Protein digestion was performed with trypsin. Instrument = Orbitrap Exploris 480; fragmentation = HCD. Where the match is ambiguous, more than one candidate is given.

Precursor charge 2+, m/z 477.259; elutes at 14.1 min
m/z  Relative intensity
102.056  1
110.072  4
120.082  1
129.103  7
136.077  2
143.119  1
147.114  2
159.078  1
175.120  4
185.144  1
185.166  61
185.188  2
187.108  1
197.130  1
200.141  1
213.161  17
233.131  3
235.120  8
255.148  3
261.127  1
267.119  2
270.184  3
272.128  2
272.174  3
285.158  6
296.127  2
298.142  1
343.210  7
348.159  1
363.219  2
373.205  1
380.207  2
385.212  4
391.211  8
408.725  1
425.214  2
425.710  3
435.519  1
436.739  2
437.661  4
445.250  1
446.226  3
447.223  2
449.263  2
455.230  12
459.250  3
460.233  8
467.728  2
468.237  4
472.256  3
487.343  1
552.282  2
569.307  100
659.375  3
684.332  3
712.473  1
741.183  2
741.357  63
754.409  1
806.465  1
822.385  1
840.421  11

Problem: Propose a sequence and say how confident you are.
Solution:
* LVGDPEAPR - 99%

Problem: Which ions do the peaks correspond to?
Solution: 102.056 E immonium | 175.120 y1 | 185.166 a2 | 213.161 b2 | 255.148 y2-NH3 | 270.184 b3 | 272.128 int(VGD) | 272.174 y2 | 285.158 y5++ | 298.142 int(PEA) | 343.210 y3 | 385.212 b4 | 455.230 y4-NH3 | 472.256 y4 | 552.282 y5-NH3 | 569.307 y5 | 684.332 y6 | 741.357 y7 | 840.421 y8

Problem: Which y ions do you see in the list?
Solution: y1, y2, y3, y4, y5, y6, y7 and y8.

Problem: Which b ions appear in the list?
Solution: b2, b3 and b4.

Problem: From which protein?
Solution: DUF1722 domain-containing protein (C3Y92_13615, A0A4P6HME1, Solidesulfovibrio carbinolicus), residues 60 to 68.